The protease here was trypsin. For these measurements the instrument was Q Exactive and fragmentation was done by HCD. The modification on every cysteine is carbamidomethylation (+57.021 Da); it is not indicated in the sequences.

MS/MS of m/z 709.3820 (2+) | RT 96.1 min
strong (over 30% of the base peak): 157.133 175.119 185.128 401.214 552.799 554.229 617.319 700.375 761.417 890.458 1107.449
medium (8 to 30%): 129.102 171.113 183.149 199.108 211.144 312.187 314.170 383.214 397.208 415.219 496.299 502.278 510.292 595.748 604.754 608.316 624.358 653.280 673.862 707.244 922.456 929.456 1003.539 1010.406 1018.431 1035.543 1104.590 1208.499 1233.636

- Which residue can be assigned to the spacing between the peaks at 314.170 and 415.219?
  The peaks are 101.049 apart, matching threonine (T) with residue mass 101.048.

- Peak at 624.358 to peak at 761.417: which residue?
  A residue mass of 137.059, that of histidine (H), matches the observed gap of 137.059.

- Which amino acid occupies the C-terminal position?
  R (arginine).

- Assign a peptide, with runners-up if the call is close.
  AIETLEHQLAHR (prob. 99%)

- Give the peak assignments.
  761.417 y6; 890.458 y7; 157.133 a2; 175.119 y1; 617.319 y10++; 185.128 b2; 552.799 y9++; 700.375 p-H2O++; 624.358 y5; 383.214 y3; 1233.636 y10; 1104.590 y9; 415.219 b4; 1003.539 y8; 608.316 y10-H2O++; 397.208 b4-H2O; 496.299 y4; 922.456 b8; 510.292 b5-H2O; 502.278 y8++; 314.170 b3; 1035.543 b9; 673.862 y11++
Probably mixed in: LPTPGCYNDPER [z=2] - 211.144 b2; 401.214 y3; 1010.406 y8; 1018.431 b9; 1107.449 y9; 1208.499 y10